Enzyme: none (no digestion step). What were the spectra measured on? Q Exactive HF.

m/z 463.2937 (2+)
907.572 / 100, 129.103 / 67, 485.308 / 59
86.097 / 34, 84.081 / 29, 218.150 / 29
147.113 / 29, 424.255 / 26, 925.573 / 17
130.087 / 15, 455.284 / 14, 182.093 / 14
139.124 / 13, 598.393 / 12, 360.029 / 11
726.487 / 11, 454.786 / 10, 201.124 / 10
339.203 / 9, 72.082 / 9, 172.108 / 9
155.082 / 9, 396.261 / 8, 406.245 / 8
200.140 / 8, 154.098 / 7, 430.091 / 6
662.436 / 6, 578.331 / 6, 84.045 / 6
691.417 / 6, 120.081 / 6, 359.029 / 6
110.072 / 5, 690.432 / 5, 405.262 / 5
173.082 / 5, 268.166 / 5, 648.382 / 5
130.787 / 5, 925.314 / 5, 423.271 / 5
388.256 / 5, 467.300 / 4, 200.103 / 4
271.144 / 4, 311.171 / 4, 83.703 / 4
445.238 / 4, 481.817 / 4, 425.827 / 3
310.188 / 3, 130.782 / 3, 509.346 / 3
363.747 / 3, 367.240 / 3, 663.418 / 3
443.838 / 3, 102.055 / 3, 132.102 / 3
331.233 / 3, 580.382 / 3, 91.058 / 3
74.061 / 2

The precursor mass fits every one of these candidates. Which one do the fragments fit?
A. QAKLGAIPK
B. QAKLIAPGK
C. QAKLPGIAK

(C)
The b and y ions that match come to 6 for A, 6 for B and 9 for C.

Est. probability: 0.99
Ions assigned: imm. Q-NH3 84.05, imm. K-NH3 84.08, imm. L/I 86.10, y1-H2O 129.10, y1-NH3 130.09, y1 147.11, int. PG 155.08, a2 172.11, b2-H2O 182.09, b2 200.10, y2-H2O 200.14, y2-NH3 201.12, y2 218.15, int. LPG 268.17, b3-H2O 310.19, b3-NH3 311.17, y3 331.23, int. PGIA 339.20, y7++ 363.75, y4 388.26, int. KLPG 396.26, b4-H2O 423.27, b4-NH3 424.26, precursor-NH3++ 454.79, y5 485.31, b6-NH3 578.33, y6 598.39, b7-H2O 690.43, b7-NH3 691.42, y7 726.49